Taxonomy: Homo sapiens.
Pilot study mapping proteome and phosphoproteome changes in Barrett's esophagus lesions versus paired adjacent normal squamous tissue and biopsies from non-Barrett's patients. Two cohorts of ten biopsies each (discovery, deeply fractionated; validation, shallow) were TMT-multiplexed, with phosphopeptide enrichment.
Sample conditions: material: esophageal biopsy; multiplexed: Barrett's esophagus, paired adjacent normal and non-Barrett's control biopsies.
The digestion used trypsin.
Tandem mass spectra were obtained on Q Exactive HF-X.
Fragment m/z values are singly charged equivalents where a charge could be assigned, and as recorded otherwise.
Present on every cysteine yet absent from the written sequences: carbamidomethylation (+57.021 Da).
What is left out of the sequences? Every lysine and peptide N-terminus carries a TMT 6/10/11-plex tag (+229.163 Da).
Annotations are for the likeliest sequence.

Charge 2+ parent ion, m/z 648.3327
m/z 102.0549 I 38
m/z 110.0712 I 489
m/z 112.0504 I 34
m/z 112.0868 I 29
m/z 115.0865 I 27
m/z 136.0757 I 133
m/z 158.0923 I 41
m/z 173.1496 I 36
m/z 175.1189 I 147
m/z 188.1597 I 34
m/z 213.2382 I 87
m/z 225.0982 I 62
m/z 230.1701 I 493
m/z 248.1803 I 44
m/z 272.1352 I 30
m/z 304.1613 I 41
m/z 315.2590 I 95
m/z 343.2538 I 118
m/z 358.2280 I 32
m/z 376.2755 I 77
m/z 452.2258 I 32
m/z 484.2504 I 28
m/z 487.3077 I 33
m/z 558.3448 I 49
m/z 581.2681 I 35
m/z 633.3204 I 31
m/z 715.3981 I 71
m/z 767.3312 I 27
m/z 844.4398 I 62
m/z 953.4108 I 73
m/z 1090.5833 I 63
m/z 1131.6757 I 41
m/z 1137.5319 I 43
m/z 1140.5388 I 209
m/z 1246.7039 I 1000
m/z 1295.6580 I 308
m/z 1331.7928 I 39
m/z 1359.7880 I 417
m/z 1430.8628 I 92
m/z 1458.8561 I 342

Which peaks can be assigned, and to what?
102.0549  imm(E)
112.0868  imm(R-NH3)
136.0757  imm(Y)
158.0923  y1-NH3
175.1189  y1
230.1701  cleaved tag
272.1352  y2-NH3
315.2590  a1
343.2538  b1
452.2258  y3
581.2681  y4
715.3981  b4
767.3312  y6
844.4398  b5
953.4108  y7
1295.6580  p

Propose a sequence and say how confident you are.
  LWGEEYNR: confident

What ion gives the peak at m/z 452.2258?
The ion observed at m/z 452.2258 is y3. It represents the last 3 residues (YNR), charge 1+.

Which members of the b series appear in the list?
b1, b4 and b5.